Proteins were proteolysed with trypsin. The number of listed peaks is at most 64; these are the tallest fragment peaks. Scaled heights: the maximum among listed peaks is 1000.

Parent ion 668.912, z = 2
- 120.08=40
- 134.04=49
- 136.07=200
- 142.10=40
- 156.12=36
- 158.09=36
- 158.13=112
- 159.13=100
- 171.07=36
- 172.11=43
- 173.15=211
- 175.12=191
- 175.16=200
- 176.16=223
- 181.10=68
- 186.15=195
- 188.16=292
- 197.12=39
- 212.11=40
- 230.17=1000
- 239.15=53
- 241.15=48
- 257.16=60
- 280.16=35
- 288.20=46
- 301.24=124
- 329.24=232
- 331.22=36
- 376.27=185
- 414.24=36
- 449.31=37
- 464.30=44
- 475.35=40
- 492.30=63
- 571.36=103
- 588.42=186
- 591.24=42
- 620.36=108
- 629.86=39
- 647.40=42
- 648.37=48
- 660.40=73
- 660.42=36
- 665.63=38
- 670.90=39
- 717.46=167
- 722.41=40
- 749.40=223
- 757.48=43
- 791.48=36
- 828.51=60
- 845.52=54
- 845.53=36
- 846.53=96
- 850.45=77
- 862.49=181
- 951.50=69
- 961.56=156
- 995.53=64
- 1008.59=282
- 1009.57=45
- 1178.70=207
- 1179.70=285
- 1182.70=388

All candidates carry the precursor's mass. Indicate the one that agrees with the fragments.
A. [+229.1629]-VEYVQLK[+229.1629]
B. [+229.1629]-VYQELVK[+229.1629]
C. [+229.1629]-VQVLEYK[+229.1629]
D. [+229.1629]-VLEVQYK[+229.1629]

[+229.1629]-VYQELVK[+229.1629], candidate B. Matched b and y fragment ions: 4 for A, 12 for B, 4 for C and 5 for D.

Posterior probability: 98%
Fragment annotation: 136.07: imm(Y), 230.17: intact tag, 301.24: a1+, 329.24: b1+, 376.27: y1+, 464.30: a2+, 475.35: y2+, 492.30: b2+, 588.42: y3+, 620.36: b3+, 660.40: parent-NH3++, 717.46: y4+, 749.40: b4+, 828.51: y5-NH3+, 845.53: y5+, 862.49: b5+, 961.56: b6+, 1008.59: y6+